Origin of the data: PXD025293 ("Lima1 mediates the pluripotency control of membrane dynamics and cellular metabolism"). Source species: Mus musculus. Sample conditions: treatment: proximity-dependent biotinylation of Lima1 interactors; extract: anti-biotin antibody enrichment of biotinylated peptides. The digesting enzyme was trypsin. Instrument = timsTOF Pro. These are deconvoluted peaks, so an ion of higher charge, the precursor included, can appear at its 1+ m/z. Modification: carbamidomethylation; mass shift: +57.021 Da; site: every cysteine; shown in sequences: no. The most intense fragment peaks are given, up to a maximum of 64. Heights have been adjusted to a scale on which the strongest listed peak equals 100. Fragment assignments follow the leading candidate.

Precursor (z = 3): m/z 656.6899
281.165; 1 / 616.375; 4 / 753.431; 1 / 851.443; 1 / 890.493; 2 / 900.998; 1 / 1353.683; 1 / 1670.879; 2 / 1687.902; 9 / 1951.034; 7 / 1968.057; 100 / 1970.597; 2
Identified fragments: no ion series assigned
Call: not identified
Measured neutral mass: 1967.048 Da